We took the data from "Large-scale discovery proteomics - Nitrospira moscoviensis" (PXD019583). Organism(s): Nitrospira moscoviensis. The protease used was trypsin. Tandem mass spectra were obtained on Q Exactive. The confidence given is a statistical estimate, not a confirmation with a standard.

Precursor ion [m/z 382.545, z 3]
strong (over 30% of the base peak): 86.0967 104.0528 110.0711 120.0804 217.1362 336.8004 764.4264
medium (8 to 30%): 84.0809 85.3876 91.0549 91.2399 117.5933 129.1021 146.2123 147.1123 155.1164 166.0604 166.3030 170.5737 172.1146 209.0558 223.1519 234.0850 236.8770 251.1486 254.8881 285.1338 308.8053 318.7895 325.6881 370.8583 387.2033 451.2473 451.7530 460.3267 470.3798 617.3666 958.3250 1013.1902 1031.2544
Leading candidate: MLHFNSLRK
Match probability: 95%
Chemical formula: C51H84N16O12S; Share of listed intensity explained: 54%; Cleavages seen: 4 of 8; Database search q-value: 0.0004; Taxon: Nitrospira moscoviensis; Measured neutral mass: 1144.613 Da; Order not fixed by the main ion series: M1-L2, N5-R8
Fragment assignments: {"84.0809": "imm(K-NH3)", "86.0967": "imm(L/I)", "104.0528": "imm(M)", "110.0711": "imm(H)", "120.0804": "imm(F)", "129.1021": "y1-H2O", "147.1123": "y1", "217.1362": "a2", "251.1486": "int. LH", "285.1338": "int. HF", "451.2473": "y7 2+", "451.7530": "y7 2+ iso1", "617.3666": "y5", "764.4264": "y6"}